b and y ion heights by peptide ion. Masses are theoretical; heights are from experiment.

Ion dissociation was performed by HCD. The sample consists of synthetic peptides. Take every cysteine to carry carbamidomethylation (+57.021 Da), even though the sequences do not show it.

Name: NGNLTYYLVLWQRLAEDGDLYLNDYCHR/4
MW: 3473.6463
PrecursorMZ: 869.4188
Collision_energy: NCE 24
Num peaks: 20
172.072 25 b2
175.119 12 y1
286.115 45 b3
399.199 33 b4
489.217 6 y7^2
500.246 10 b5
570.748 7 y8^2
627.290 6 y9^2
713.314 8 y11^2
713.329 8 y17^3
775.355 29 y18^3
813.050 13 y19^3
846.073 28 y20^3
883.767 21 y21^3
903.489 11 b15^2
938.122 50 y22^3
992.476 51 y23^3
1026.159 100 y24^3
1038.526 11 b9
1063.854 38 y25^3

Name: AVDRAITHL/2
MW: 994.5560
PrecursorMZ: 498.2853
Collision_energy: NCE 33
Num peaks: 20
132.102 4 y1
171.113 5 b2
269.161 37 y2
286.140 1 b3
313.685 1 b6^2
355.719 7 y6^2
364.208 3 b7^2
370.208 10 y3
413.233 1 y7^2
432.738 24 b8^2
442.241 18 b4
462.767 3 y8^2
483.293 1 y4
513.278 10 b5
554.330 1 y5
626.362 29 b6
727.410 100 b7
825.458 8 y7
864.469 9 b8
924.526 1 y8

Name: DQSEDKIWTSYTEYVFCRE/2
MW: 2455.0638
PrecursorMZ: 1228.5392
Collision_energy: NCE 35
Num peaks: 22
244.093 100 b2
304.162 9 y2
331.125 30 b3
460.167 12 b4
464.192 18 y3
575.194 43 b5
611.261 45 y4
703.289 21 b6
710.329 28 y5
816.373 88 b7
873.392 44 y6
941.446 6 y14^2
1002.435 31 y7
1002.453 31 b8
1103.483 30 y8
1103.500 30 b9
1266.546 17 y9
1353.578 37 y10
1353.596 37 b11
1454.626 29 y11
1454.643 29 b12
1640.705 12 y12

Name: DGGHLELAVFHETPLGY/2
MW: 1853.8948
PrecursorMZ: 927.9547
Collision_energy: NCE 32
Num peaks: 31
182.081 6 y1
239.103 9 y2
352.187 12 y3
367.136 62 b4
449.239 100 y4
480.220 52 b5
550.287 26 y5
588.793 19 b11^2
609.263 49 b6
653.315 41 b12^2
679.330 4 y6
703.839 64 b13^2
722.347 33 b7
752.365 19 b14^2
793.384 42 b8
808.907 17 b15^2
813.420 5 y14^2
816.389 16 y7
837.418 10 b16^2
870.441 3 y16^2
892.452 41 b9
963.457 14 y8
1039.521 28 b10
1062.526 9 y9
1133.563 11 y10
1176.580 9 b11
1246.647 10 y11
1305.622 15 b12
1375.689 9 y12
1406.670 13 b13
1488.773 5 y13

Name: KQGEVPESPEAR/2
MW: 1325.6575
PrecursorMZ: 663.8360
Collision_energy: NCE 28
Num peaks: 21
175.119 4 y1
246.156 22 y2
257.161 9 b2
314.182 2 b3
393.193 5 y7^2
443.225 7 b4
472.251 6 y4
507.249 2 y9^2
542.293 44 b5
559.283 13 y5
599.789 14 y11^2
688.326 3 y6
768.389 6 b7
785.379 100 y7
855.421 3 b8
884.447 19 y8
1013.490 4 y9
1070.511 40 y10
1081.516 10 b10
1152.553 2 b11
1198.570 13 y11

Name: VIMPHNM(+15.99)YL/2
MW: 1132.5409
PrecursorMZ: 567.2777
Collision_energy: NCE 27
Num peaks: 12
132.102 21 y1
213.160 74 b2
295.165 7 y2
344.200 6 b3
420.199 7 b7^2
461.202 11 y7^2
693.302 34 y5
790.355 74 y6
839.390 12 b7
921.396 100 y7
1002.454 9 b8
1034.480 15 y8